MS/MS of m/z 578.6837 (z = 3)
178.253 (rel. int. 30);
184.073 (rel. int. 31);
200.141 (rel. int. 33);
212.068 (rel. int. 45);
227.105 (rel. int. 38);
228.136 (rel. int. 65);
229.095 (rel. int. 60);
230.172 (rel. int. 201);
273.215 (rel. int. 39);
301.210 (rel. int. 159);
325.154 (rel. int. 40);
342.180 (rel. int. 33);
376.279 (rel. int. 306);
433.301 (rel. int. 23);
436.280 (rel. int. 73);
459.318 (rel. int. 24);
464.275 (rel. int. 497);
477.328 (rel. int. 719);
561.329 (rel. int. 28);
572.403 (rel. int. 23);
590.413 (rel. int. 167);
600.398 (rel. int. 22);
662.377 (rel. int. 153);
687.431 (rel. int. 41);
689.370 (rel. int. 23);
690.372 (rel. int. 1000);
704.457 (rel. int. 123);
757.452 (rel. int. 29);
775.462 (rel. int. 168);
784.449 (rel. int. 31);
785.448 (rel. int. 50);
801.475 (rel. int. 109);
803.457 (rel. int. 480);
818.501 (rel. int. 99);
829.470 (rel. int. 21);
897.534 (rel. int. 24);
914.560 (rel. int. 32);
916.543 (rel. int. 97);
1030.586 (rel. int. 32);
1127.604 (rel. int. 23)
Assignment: [+229.1629]-AYPEILNNLTK[+229.1629]
Chance of being right: 0.99
Mods: a TMT 6/10/11-plex tag on the N-terminus and a TMT 6/10/11-plex tag on K11 | Formula: C74[13C]8H134N16[15N]2O22 | Calculated mass: 1733.0129 Da | Precursor error: +9.4 ppm | Cleavages seen: 10 of 10 | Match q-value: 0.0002 | From protein: YbbR family protein (Dhaf_0833, B8FX10) | Position in protein: 352-362 | Observed mass: 1733.029 Da
Matched peaks:
- b4, 690.37
- y2, 477.33
- b2, 464.28
- b5, 803.46
- y1, 376.28
- whole tag, 230.17
- a5, 775.46
- y3, 590.41
- b1, 301.21
- a4, 662.38
- y4, 704.46
- y5-NH3, 801.48
- y5, 818.50
- b6, 916.54
- a2, 436.28
- internal-LN, 228.14
- internal-NN, 229.10
- b5-H2O, 785.45
- y4-NH3, 687.43
- a1, 273.22
- internal-PE, 227.11
- internal-LNN, 342.18
- internal-LN-CO, 200.14
- b7, 1030.59
- y6-NH3, 914.56
- b3, 561.33
- y2-H2O, 459.32
- b8-NH3, 1127.60
- y3-H2O, 572.40

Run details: The sample was taken from Desulfitobacterium hafniense DCB-2. Sample details: strain: DCB-2; material: cells; extract: OFF-Gel peptide fraction; fraction: 07. Cleaved with trypsin. Fragmentation by HCD; spectra measured on Orbitrap Fusion Lumos.